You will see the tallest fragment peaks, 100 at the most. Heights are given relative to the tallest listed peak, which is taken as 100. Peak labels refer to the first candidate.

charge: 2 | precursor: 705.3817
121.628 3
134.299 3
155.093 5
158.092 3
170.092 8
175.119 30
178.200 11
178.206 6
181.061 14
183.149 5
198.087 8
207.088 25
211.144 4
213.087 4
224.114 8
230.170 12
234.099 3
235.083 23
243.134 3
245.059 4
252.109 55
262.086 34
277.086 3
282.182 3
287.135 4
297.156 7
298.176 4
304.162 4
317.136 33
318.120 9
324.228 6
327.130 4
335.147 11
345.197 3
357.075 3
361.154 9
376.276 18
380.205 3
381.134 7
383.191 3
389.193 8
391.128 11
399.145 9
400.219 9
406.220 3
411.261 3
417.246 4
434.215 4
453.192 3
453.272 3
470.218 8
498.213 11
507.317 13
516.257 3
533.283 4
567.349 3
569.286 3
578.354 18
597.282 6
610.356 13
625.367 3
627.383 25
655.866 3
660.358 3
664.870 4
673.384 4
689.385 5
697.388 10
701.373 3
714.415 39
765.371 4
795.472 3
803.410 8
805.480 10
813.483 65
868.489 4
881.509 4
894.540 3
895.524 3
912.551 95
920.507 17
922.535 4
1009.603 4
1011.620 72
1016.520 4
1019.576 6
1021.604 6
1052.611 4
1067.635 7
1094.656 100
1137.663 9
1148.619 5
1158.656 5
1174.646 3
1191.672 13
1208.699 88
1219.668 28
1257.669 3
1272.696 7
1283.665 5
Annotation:
175.119  y1
304.162  y2
417.246  y3
627.383  y5
714.415  y6
813.483  y7
912.551  y8
1011.620  y9
1158.656  y10
1272.696  y11
252.109  b2
399.145  b3
498.213  b4
597.282  b5
158.092  y1-NH3
287.135  y2-NH3
400.219  y3-NH3
610.356  y5-NH3
697.388  y6-NH3
795.472  y7-H2O
894.540  y8-H2O
895.524  y8-NH3
1094.656  y10-CH4SO
1208.699  y11-CH4SO
234.099  b2-H2O
235.083  b2-NH3
335.147  b3-CH4SO
381.134  b3-H2O
434.215  b4-CH4SO
533.283  b5-CH4SO
765.371  b7-H2O
383.191  b7-H2O^2
224.114  a2
470.218  a4
569.286  a5
673.384  precursor-CH4SO^2
183.149  internal-PI-CO
211.144  internal-PI
243.134  internal-LE
262.086  internal-NM[Oxidation]
298.176  internal-SPI
324.228  internal-PIL
361.154  internal-NM[Oxidation]V
411.261  internal-SPIL
453.272  internal-PILE
Leading candidate: HNM[Oxidation]VVVSPILER
Confidence: 0.99
Other contenders: none in contention
Modified residues: oxidation on M3
Elemental formula: C61H104N18O18S
Calculated monoisotopic mass: 1408.7497 Da
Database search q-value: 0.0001
From protein: Beta-ureidopropionase (Upb1, Q8VC97)
Protein positions: 158-169
Organism: Mus musculus

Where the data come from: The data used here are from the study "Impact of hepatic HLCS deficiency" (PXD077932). The sample analysed here came from Mus musculus. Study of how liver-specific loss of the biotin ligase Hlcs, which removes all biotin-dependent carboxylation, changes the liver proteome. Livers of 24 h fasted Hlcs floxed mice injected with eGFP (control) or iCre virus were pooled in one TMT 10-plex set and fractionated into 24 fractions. The sample: run type: fraction series; material: liver; genotype: Hlcs floxed; time: 24 h fasted; tmt mix: eGFP-injected control and iCre-injected Hlcs liver knockout; fraction: 6. Proteins were subjected to digestion with trypsin. Fragmentation was carried out by HCD, with Orbitrap Fusion Lumos as the instrument.